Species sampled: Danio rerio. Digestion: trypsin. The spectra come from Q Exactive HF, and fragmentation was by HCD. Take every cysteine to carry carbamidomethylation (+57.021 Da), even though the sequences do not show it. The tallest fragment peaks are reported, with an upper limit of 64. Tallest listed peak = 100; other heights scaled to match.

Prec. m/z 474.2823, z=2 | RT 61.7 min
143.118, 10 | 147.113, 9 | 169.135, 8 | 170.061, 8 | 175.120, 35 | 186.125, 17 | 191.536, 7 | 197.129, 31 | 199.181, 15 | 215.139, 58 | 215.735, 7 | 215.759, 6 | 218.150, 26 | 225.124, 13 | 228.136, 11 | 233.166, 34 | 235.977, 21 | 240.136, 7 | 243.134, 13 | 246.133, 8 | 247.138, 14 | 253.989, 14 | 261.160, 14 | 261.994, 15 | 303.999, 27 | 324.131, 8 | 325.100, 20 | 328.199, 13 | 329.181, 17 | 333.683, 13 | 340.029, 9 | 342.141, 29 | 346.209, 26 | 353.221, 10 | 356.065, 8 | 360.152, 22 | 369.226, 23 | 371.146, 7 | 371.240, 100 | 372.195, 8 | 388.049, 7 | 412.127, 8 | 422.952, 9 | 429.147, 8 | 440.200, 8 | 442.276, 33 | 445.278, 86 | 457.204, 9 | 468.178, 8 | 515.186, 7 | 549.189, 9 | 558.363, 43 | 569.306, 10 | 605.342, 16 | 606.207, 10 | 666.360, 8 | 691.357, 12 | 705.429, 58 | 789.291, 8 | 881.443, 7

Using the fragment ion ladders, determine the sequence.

The precursor at m/z 474.2823 with charge 2+ has a neutral mass of 946.550 Da.

Stepping through the y ions from the C-terminus, beginning from water plus a proton (19.018):
y1 147.113: +128.095 = K
y2 218.150: +71.037 = A
y3 346.209: +128.059 = Q
y4 445.278: +99.069 = V
y5 558.363: +113.085 = L/I
y6 705.429: +147.066 = F
Gap between the last y ion and the whole peptide (MH+): 242.13 = possibly E + L/I, or K + N (order not shown)

Reading, N- to C-terminus: [242.13]FLVQAK (unresolved stretches are given as masses). L is written for L/I.

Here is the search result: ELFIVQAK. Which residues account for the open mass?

242.13: EL, 242.127 by calculation
Whole peptide: calculated 946.549 Da, measured 946.550.

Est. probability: 99%
Peak identities: y1 147.113, a2 215.139, y2 218.150, b2-H2O 225.124, b2 243.134, y3-H2O 328.199, y3-NH3 329.181, y3 346.209, y6++ 353.221, b3-H2O 372.195, y4 445.278, y5 558.363, y6 705.429